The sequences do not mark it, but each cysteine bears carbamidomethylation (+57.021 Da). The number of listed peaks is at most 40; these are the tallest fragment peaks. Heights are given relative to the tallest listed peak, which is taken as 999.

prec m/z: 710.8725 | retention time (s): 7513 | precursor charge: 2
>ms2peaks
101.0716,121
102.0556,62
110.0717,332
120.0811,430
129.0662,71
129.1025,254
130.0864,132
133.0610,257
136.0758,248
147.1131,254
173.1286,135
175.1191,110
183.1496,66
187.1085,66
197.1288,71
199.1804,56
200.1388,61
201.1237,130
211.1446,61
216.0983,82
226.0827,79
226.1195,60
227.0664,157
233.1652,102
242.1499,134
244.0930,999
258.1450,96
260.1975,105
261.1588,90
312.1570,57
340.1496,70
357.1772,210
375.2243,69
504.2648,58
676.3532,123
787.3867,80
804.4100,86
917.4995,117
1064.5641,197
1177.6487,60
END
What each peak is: {"101.0716": "imm Q", "102.0556": "imm E", "120.0811": "imm F", "129.1025": "y1-H2O", "130.0864": "y1-NH3", "147.1131": "y1", "216.0983": "a2", "226.0827": "b2-H2O", "227.0664": "b2-NH3", "233.1652": "int IF-CO", "242.1499": "int QI", "244.0930": "b2", "260.1975": "y2", "261.1588": "int IF", "340.1496": "b3-NH3", "357.1772": "b3", "375.2243": "y3", "504.2648": "y4", "676.3532": "y6", "787.3867": "y7-NH3", "804.4100": "y7", "917.4995": "y8", "1064.5641": "y9", "1177.6487": "y10"}
Suggested sequence: DQIFLQTAEDLK (confidence 0.99)
Modified residues: none
Formula: C63H101N15O22
Calculated mass: 1419.7246 Da
Mass error: +4.1 ppm
Intensity explained: 68%
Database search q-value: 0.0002
From protein: PB1 domain-containing protein (CELE_W03G1.5, Q9UAY0)
Protein positions: 69-80
Protein's organism: Caenorhabditis elegans
Residues whose order the peaks leave open: D1-Q2, T7-A8

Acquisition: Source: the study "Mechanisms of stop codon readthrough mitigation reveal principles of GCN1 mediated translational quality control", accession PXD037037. Organisms in this study: Caenorhabditis elegans and Homo sapiens. The digest was prepared with trypsin. The fragmentation method was HCD, and the measurements were made on Q Exactive HF.